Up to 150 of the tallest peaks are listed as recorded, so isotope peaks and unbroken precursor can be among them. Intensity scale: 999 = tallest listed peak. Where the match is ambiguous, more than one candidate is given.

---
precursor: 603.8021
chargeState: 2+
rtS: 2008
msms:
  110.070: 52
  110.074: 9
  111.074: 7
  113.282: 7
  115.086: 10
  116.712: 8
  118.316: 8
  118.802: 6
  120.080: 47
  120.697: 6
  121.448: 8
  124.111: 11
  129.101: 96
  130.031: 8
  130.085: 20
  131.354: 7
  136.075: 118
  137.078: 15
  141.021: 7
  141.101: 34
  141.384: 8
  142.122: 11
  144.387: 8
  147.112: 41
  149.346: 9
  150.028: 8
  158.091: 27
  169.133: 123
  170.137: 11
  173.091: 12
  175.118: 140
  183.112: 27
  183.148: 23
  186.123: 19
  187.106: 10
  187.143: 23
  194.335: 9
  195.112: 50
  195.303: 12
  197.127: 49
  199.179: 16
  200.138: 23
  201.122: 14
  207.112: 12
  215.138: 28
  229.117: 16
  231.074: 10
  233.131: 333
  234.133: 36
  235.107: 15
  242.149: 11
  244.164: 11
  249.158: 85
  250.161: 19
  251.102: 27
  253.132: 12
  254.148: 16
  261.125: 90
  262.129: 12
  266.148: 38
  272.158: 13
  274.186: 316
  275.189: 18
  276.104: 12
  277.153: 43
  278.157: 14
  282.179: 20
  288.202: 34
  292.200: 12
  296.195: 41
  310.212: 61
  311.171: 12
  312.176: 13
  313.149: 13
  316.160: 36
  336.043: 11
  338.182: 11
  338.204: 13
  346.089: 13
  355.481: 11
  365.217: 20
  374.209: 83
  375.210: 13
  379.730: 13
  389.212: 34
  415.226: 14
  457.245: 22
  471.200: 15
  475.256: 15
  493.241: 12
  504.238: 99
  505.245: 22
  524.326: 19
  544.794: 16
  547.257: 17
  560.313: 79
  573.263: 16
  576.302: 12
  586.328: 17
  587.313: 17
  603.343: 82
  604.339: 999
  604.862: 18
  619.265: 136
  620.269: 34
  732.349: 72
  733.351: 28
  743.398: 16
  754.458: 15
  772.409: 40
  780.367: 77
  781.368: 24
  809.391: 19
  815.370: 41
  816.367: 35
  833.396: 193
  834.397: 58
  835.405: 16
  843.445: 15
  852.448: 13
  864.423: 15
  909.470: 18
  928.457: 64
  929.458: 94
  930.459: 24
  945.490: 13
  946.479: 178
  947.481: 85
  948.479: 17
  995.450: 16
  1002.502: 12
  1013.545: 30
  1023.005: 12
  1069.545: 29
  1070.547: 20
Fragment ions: 158.091 (y1-NH3), 175.118 (y1), 187.143 (LT-CO internal), 197.127 (b2-CH4SO), 201.122 (LN(deam)-CO internal), 215.138 (LT internal), 229.117 (LN(deam) internal), 233.131 (a2), 234.133 (a2 13C), 261.125 (b2), 262.129 (b2 13C), 274.186 (y2), 275.189 (y2 13C), 310.212 (b3-CH4SO), 346.089 (N(deam)DD internal), 374.209 (b3), 375.210 (b3 13C), 389.212 (y3), 457.245 (b4-H2O), 475.256 (b4), 504.238 (y4), 505.245 (y4 13C), 619.265 (y5), 620.269 (y5 13C), 732.349 (y6), 733.351 (y6 13C), 833.396 (y7), 834.397 (y7 13C), 835.405 (y7 13C2), 929.458 (y8-NH3), 930.459 (y8-NH3 13C), 946.479 (y8), 947.481 (y8 13C), 948.479 (y8 13C2)
Best match: M(ox)ILTLN(deam)DDVR (0.99)
Elemental formula: C50H87N13O19S
Theoretical neutral mass: 1205.5962 Da
Precursor mass error: -5.4 ppm
Backbone bonds with an ion: 8 of 9
Residues the ladder does not order: M1-I2

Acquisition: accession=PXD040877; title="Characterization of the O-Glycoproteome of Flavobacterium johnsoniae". The biological source of the sample is Flavobacterium johnsoniae UW101. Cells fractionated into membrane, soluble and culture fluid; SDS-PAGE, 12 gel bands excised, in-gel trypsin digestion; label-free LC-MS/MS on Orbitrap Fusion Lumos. Sample details: strain: UW101; material: soluble fraction; extract: SDS-PAGE gel bands, trypsin digest. For digestion, trypsin was used. The experiment used Orbitrap Fusion Lumos as its mass spectrometer.